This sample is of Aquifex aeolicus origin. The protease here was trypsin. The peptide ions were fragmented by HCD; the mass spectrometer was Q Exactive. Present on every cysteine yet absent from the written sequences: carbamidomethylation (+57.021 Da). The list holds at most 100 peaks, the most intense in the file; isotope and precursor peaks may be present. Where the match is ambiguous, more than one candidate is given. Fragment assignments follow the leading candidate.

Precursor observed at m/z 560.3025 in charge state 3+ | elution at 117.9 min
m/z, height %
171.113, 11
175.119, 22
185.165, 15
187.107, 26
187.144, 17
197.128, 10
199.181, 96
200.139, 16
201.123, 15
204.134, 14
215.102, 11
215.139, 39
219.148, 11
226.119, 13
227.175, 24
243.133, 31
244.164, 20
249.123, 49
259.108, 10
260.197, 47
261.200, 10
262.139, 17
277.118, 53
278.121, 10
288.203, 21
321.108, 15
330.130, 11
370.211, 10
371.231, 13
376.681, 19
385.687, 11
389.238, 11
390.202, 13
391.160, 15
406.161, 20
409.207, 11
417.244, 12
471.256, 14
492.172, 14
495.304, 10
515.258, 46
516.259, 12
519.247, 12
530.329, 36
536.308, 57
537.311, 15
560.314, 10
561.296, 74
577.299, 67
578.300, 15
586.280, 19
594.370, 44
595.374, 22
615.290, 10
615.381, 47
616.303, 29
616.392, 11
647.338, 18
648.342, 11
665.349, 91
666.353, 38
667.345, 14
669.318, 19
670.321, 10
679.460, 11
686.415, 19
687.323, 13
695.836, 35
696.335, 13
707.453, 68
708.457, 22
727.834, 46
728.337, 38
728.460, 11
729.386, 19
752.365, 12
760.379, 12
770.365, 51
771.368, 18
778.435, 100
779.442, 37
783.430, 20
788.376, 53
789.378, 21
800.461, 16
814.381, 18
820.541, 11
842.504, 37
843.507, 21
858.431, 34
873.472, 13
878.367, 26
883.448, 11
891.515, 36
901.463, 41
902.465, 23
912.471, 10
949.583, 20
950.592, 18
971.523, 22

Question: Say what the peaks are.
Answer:
260.197,y2
389.238,y3
536.308,y4
665.349,y5
778.435,y6
891.515,y7
471.256,b4
586.280,b5
687.323,b6
788.376,b7
901.463,b8
371.231,y3-H2O
647.338,y5-H2O
669.318,b6-H2O
770.365,b7-H2O
385.687,b7-H2O++
883.448,b8-H2O
760.379,a7
390.202,int(IEF)
406.161,int(EFE)
519.247,int(IEFE)
261.200,y2 isotope
537.311,y4 isotope
648.342,y5-H2O isotope
666.353,y5 isotope
670.321,b6-H2O isotope
771.368,b7-H2O isotope
779.442,y6 isotope
789.378,b7 isotope
902.465,b8 isotope

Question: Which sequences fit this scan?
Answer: KINDDTTLIEFELK
Conf.: 99%

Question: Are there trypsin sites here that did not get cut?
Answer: The missed-cleavage count is 1, with no cut after K1.